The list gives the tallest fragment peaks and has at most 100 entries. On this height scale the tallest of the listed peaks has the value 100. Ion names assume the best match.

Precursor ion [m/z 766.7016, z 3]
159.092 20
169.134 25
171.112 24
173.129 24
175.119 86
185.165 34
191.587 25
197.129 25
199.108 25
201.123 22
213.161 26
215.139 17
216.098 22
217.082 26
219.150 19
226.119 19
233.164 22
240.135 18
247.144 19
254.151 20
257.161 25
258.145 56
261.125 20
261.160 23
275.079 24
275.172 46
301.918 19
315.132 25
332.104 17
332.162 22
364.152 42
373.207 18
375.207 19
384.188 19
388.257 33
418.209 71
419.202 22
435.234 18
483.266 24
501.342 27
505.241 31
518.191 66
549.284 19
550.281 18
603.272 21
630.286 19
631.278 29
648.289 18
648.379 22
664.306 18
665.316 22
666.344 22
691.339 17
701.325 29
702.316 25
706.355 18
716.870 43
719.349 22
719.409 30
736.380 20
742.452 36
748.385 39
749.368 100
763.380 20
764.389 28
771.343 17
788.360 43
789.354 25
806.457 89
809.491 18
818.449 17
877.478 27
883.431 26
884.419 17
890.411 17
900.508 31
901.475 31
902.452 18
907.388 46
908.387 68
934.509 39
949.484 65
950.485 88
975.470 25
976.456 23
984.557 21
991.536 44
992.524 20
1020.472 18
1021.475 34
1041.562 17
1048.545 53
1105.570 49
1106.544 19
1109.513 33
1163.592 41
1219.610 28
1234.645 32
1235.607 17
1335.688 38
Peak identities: y2+ +QK = 275.172, y3+ +I = 388.257, y4+ +L = 501.342, y5+ +M[Oxidation] = 648.379, y6+ +A = 719.409, y7+ +S = 806.457, y8+ +A = 877.478, y9+ +G = 934.509, y10+ +G = 991.536, y11+ +G = 1048.545, y12+ +G = 1105.570, y13+ +N = 1219.610, b3+ +QGE = 315.132, b6+ +YGL = 648.289, b7+ +A = 719.349, y2-H2O+ = 257.161, y2-NH3+ = 258.145, y7-CH4SO+ = 742.452, y11-CH4SO+ = 984.557, y19-NH3++ = 902.452, b5-NH3+ = 518.191, b6-H2O+ = 630.286, b6-NH3+ = 631.278, b7-H2O+ = 701.325, b7-NH3+ = 702.316, b8-H2O+ = 788.360, b8-NH3+ = 789.354, a7+ = 691.339, int. GAS = 216.098, int. C[Carbamidomethyl]NG = 332.104
Interpretation: QGEYGLASIC[Carbamidomethyl]NGGGGASAM[Oxidation]LIQK
How sure: confident
PTMs: carbamidomethylation on C10 and oxidation on M19
Chemical formula: C95H156N28O34S2
Calculated mass: 2297.0780 Da
Precursor error: +2.2 ppm
Intensity explained: 33%
Bond coverage: 15 of 22
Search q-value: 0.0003
Observed mass: 2297.083 Da
Residues whose order the peaks leave open: Q1-E3, Y4-L6, S8-C10, Q22-K23

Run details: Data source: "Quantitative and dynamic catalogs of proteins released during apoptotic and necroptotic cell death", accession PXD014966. The sample is from Homo sapiens. Experimental condition: time: 7 h; method: label-free. The proteins underwent trypsin digestion. Fragmentation | HCD.